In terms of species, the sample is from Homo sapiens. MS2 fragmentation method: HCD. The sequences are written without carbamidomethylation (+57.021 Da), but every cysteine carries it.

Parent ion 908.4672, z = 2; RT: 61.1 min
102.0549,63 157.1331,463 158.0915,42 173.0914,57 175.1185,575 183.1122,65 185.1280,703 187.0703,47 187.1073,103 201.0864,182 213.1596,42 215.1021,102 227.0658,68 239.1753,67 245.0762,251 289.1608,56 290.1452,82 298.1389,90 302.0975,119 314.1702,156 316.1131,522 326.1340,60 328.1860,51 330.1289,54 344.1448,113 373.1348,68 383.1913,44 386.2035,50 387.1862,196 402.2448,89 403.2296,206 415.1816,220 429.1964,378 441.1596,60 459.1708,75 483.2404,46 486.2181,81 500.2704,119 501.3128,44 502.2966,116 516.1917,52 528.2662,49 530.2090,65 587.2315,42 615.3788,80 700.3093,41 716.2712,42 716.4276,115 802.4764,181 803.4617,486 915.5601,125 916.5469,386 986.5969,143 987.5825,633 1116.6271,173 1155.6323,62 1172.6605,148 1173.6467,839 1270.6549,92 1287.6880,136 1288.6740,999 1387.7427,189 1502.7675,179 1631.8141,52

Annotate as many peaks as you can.
175.1185 [y1]; 290.1452 [y2]; 403.2296 [y3]; 502.2966 [y4]; 615.3788 [y5]; 716.4276 [y6]; 803.4617 [y7]; 916.5469 [y8]; 987.5825 [y9]; 1116.6271 [y10]; 1173.6467 [y11]; 1288.6740 [y12]; 1387.7427 [y13]; 1502.7675 [y14]; 1631.8141 [y15]; 185.1280 [b2]; 314.1702 [b3]; 429.1964 [b4]; 528.2662 [b5]; 700.3093 [b7]; 158.0915 [y1-NH3]; 386.2035 [y3-NH3]; 1155.6323 [y11-H2O]; 1270.6549 [y12-H2O]; 157.1331 [a2]; 500.2704 [a5]; 173.0914 [int. AE-CO]; 187.0703 [int. GE]; 187.1073 [int. DV-CO]; 201.0864 [int. AE]; 213.1596 [int. LV]; 215.1021 [int. DV]; 227.0658 [int. ED-H2O]; 245.0762 [int. ED]; 302.0975 [int. DGE]; 316.1131 [int. AED]; 326.1340 [int. EDV-H2O]; 328.1860 [int. VLN(+0.98)]; 330.1289 [int. DVD]; 344.1448 [int. EDV]; 373.1348 [int. DGEA]; 415.1816 [int. AEDV]; 459.1708 [int. EDVD]; 102.0549 [imm. E]

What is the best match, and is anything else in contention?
{"IAEDVDGEALSTLVLN(+0.98)R": "high, 99%"}

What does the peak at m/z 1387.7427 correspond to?
m/z 1387.7427 represents y13, namely the last 13 residues (VDGEALSTLVLNR), charge 1+.